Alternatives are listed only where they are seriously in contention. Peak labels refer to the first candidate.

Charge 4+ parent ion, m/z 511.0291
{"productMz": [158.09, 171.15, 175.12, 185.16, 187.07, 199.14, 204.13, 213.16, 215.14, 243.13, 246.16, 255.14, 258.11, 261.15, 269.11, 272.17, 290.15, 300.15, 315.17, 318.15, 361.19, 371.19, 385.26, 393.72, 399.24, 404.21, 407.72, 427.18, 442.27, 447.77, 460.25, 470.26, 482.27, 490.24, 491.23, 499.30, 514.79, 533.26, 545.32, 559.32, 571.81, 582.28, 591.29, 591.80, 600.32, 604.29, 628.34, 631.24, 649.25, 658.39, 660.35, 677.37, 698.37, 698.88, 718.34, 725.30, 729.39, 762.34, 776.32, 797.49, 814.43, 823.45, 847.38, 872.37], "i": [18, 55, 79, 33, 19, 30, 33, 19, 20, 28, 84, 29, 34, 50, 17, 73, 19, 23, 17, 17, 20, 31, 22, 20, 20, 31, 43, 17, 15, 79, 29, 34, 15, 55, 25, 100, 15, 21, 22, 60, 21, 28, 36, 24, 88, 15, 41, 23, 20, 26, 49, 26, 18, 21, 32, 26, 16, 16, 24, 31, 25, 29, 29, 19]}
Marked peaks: y1 +R at 175.12; y2 +P at 272.17; y3 +L at 385.26; y4 +N at 499.30; y5 +E at 628.34; y6 +T at 729.39; b8 at 677.37; b9 +H at 814.43; b9(2+) at 407.72; b11(2+) +IT at 514.79; b13(2+) +GG at 571.81; b14(2+) +G at 600.32; y2-NH3 at 255.14; y4-NH3 at 482.27; b16-H2O(2+) at 698.37; a3 at 158.09; b16-H2O(2+) isotope at 698.88
Likeliest peptide: AGGVHALAHITGGGLTENLPR (prob. 0.99)
Mods: none
Calculated monoisotopic mass: 2040.0865 Da
Mass error: +0.4 ppm
Backbone bonds with an ion: 11 of 20
Protein: Phosphoribosylformylglycinamidine cyclo-ligase (purM, Q5LRF9)
Residues: 241-261
Residues whose order the peaks leave open: A1-A8, I10-T11
Looks chimeric with: AGELVVIENAEAEGK [z=3] - y2 at 204.13; b3 at 258.11; b4 at 371.19; y4 at 404.21; b5 at 470.26; y5 at 533.26; y6 at 604.29; y7 at 718.34; y8 at 847.38

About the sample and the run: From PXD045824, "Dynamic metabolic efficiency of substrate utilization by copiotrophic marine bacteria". Organisms in this study: Alteromonas macleodii and Ruegeria pomeroyi DSS-3. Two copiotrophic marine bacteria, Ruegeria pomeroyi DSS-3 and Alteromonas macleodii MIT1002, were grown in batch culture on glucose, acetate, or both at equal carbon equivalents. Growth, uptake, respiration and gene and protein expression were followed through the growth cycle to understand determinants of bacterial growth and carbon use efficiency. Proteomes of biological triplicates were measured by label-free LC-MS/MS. Sample details: strain: DSS-3; material: cells; medium: glucose + acetate. The protein sample was treated with trypsin for digestion. Data were collected on Orbitrap Fusion.